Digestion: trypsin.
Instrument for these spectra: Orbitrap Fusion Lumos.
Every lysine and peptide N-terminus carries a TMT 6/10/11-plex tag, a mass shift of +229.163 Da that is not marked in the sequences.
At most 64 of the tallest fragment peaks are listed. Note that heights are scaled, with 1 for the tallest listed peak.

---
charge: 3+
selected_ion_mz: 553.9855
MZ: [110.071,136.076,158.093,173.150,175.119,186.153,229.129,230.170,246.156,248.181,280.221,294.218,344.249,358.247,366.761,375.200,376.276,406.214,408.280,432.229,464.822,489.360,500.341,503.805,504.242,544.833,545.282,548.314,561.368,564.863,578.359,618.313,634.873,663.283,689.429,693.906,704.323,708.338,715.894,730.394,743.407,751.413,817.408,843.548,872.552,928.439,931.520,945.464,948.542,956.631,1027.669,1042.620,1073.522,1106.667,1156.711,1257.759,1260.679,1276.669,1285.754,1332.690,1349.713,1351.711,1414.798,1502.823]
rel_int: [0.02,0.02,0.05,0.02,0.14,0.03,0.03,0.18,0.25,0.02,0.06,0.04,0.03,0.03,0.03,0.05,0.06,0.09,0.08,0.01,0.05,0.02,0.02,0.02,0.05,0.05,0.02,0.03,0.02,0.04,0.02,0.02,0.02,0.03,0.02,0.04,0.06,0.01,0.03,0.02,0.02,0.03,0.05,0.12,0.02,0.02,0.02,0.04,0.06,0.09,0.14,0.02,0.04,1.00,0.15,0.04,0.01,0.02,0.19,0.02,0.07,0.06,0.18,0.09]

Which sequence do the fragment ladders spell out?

The precursor ion (m/z 553.9855, charge 3+) has a neutral mass of 1658.935 Da.

y series, reading in from the C-terminus, initial value water plus a proton (19.018):
y1 175.119: +156.101 = R
y2 246.156: +71.037 = A
y3 375.200: +129.044 = E
y4 504.242: +129.042 = E
y6 704.323: +200.081 = a gap that may be A + E, or C + P (this step gives no order)
y7 817.408: +113.085 = L/I
y8 945.464: +128.056 = Q
y9 1073.522: +128.058 = Q
MH+ minus the last y ion: 586.42 = K(+229.16) with the terminal +229.16

Series: b; read from: N-terminus; start: a proton (1.007):
b 843.548: +842.541 = an unread stretch
b 956.631: +113.083 = L/I
b 1027.669: +71.038 = A
b 1156.711: +129.042 = E
b 1285.754: +129.043 = E
b 1414.798: +129.044 = E
Gap from the last b ion to MH+ - H2O: 227.13 = a gap that may be A + R, or L/I + N, or Q + V (this step gives no order)

The spectrum is assigned to KQQLAEEEAR, calculated mass 1658.936 Da. Telling L from I takes more than these masses.

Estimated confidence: 99%
Fragment matches:
158.093: y1-NH3+
175.119: y1+
229.129: y2-NH3+
230.170: tag ion
246.156: y2+
294.218: b1++
358.247: b2++
375.200: y3+
504.242: y4+
548.314: p-NH3+++
634.873: b7-NH3++
704.323: y6+
817.408: y7+
843.548: b3+
928.439: y8-NH3+
945.464: y8+
956.631: b4+
1027.669: b5+
1073.522: y9+
1156.711: b6+
1257.759: a7+
1285.754: b7+
1414.798: b8+